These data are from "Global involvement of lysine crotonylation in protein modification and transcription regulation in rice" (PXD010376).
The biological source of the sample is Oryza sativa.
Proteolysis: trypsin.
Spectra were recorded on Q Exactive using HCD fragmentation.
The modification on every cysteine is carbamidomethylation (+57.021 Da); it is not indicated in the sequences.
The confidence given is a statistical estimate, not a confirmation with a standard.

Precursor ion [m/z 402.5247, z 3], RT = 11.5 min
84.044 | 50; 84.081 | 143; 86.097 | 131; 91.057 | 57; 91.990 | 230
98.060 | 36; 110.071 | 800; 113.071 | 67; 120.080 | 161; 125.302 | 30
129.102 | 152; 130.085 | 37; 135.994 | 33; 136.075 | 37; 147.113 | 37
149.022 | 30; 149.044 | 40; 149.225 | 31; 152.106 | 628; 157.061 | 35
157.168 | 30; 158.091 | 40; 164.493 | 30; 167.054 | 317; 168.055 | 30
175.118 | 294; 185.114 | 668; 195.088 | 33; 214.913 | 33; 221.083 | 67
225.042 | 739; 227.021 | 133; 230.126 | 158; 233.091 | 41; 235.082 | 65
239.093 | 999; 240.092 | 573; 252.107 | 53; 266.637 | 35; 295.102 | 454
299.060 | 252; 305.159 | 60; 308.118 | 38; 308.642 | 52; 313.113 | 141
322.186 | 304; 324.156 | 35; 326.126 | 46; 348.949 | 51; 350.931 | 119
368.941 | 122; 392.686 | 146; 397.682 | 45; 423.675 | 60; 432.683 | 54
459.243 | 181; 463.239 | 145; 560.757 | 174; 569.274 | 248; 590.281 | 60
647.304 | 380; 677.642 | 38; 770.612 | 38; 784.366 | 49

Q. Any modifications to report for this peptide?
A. Yes, it is modified: cyclisation to pyroglutamate on the N-terminus and crotonylation on K2.

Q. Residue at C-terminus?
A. Arginine, R.

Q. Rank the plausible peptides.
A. [Gln->pyro-Glu]-QK[Crotonyl]NHGMHFR
Confidence in the match: 99%

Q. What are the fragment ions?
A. y1 175.12; y2 322.19; y3 459.24; y3^2 230.13; y4 590.28; y5 647.30; y5^2 324.16; y6 784.37; y6^2 392.69; b5^2 308.64; y1-NH3 158.09; y2-NH3 305.16; a1 84.04; HGM internal 326.13; immonium H 110.07; immonium F 120.08

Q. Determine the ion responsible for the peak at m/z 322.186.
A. mz=322.186; ion=y2; description=the last 2 residues (FR), charge 1+

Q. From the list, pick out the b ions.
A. b5.

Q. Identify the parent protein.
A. Ribulose bisphosphate carboxylase large chain (rbcL, P0C512), residues 304 to 312; it is shared, with other genes numbering 5.

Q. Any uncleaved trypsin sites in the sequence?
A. No site was missed.